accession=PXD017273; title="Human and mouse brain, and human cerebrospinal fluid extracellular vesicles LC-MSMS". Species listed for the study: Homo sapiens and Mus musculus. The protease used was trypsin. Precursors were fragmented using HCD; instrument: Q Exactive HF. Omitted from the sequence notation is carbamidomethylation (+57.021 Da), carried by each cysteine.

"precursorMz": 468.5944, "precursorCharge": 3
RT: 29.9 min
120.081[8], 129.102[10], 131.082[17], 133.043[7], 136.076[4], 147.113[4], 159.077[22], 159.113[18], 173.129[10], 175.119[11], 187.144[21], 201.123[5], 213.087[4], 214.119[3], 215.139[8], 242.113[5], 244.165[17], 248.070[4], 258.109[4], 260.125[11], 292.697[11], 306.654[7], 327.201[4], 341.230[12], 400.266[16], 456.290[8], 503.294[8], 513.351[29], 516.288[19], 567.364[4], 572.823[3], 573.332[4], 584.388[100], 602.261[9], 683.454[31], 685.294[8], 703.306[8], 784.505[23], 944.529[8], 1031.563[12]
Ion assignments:
ion	m/z
y1	147.113
y2	244.165
y3	400.266
y4	513.351
y5	584.388
y5²⁺	292.697
y6	683.454
y7	784.505
y8	944.529
y9	1031.563
y9²⁺	516.288
y10²⁺	572.823
b2	159.077
b3	260.125
y1-H2O	129.102
y5-NH3	567.364
b3-H2O	242.113
b6-H2O	602.261
b7-H2O	703.306
a2	131.082
internal LS-CO	173.129
internal TL-CO	187.144
internal LS	201.123
internal TL	215.139
internal SC	248.070
internal ALR	341.230
Imm-C(cam)	133.043
Sequence: TGTLSCTVALRPK
Match confidence: 0.99
Calculated monoisotopic mass: 1402.7602 Da
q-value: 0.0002
Protein: Endoglin (ENG, P17813)
Residues: 544-556